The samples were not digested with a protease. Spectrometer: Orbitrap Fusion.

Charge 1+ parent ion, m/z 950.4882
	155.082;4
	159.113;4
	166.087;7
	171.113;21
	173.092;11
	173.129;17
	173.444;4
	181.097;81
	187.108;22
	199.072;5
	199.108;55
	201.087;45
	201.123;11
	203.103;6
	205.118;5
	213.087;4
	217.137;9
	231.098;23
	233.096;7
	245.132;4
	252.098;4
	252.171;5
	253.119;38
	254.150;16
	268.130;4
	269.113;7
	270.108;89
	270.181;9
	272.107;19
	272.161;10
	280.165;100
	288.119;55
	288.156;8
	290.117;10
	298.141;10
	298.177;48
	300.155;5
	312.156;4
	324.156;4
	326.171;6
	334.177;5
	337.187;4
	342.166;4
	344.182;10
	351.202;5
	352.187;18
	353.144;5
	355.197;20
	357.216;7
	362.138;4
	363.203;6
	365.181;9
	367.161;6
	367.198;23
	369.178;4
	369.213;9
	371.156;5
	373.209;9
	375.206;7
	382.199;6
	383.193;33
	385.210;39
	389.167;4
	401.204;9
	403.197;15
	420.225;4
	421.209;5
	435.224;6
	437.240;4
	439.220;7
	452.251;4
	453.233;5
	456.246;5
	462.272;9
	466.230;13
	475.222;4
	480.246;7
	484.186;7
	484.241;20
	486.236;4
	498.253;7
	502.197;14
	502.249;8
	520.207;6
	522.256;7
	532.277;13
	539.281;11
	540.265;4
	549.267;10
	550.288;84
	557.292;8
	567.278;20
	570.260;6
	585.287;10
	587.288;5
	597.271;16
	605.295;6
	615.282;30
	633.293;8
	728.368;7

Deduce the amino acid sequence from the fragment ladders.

With m/z 950.4882 and charge 1+, the precursor has a neutral mass of 949.481 Da.

y ions, from the C-terminus, starting at water plus a proton (19.018):
y1 166.087: +147.069 = F
y2 253.119: +87.032 = S
y3 352.187: +99.068 = V
y4 453.233: +101.046 = T
y5 550.288: +97.055 = P
Between the last y ion and the whole peptide (MH+): 400.20 = an unassigned stretch

b ladder as read from the N-terminus, with a proton (1.007) as the base:
b2 201.087: +200.080 = a gap consistent with A + E, or C + P
b3 288.119: +87.032 = S
b4 401.204: +113.085 = L/I
b5 498.253: +97.049 = P

Putting the steps together: <gap 200.080>SLPTVSF. This is not a full sequence. Each L may be isoleucine.

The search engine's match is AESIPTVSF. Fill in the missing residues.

200.080 Da is AE, whose residues add up to 200.080.
Its calculated mass is 949.476 Da, and the precursor gives 949.481.

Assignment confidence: confident, 99%
What each peak is: 166.087 is y1, 173.092 is a2, 201.087 is b2, 253.119 is y2, 280.165 is int(SIP-18), 288.119 is b3, 288.156 is int(TVS), 298.177 is int(SIP), 334.177 is y3-18, 352.187 is y3, 373.209 is a4, 383.193 is b4-18, 385.210 is int(PTVS), 401.204 is b4, 435.224 is y4-18, 453.233 is y4, 480.246 is b5-18, 498.253 is b5, 532.277 is y5-18, 550.288 is y5